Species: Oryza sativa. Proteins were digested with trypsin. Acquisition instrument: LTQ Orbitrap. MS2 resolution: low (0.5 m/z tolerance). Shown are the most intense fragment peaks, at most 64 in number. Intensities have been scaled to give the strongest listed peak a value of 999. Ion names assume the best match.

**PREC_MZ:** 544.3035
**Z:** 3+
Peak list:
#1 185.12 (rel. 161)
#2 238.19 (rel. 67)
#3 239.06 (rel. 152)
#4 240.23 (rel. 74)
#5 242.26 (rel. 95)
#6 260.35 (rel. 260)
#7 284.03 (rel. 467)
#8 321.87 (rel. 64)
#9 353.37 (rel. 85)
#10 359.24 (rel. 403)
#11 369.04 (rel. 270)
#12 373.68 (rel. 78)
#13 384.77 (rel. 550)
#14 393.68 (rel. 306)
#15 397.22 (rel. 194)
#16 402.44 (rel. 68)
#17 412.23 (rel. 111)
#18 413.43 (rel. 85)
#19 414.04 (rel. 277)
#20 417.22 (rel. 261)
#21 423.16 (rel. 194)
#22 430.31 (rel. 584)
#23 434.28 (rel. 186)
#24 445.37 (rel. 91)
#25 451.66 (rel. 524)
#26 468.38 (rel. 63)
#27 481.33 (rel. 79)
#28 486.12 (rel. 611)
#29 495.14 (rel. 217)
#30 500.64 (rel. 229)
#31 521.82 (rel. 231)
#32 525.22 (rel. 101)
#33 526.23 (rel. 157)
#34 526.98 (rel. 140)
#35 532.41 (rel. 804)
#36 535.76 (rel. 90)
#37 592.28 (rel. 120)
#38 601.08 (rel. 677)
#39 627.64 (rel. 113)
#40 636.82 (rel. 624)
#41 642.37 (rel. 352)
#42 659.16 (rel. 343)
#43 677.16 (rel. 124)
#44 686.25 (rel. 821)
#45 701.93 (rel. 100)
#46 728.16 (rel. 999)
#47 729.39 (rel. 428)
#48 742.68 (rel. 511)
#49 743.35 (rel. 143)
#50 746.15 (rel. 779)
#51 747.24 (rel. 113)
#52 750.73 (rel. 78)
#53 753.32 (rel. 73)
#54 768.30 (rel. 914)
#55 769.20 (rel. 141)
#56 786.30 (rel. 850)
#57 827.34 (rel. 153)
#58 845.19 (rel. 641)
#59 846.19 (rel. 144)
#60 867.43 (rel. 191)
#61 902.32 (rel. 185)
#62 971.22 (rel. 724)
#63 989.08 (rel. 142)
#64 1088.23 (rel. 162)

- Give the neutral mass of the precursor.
  The neutral mass is 1629.889 Da, from (m/z − 1.00728) × 3.

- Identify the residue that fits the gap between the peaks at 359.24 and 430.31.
  The step is 71.07; alanine (A) has residue mass 71.04 and matches it.

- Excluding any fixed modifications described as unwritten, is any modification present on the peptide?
  No modification to report.

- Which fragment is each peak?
  260.35: y2, 321.87: y6++, 359.24: y3, 373.68: b7++, 393.68: y8++, 412.23: y4-H2O, 423.16: b8++, 430.31: y4, 434.28: y9-H2O++, 451.66: b9++, 495.14: b10++, 525.22: y5-H2O, 526.23: y5-NH3, 535.76: b11-H2O++, 592.28: b12-H2O++, 601.08: b12++, 636.82: b13++, 642.37: y6, 659.16: b6, 686.25: b14++, 701.93: y14-H2O++, 742.68: b15++, 746.15: b7, 747.24: b7 iso1, 786.30: y8, 827.34: b8-H2O, 845.19: b8, 846.19: b8 iso1, 902.32: b9

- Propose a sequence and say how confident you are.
  LPFDDASVGSVLAVIK 0.99

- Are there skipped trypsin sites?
  It has none.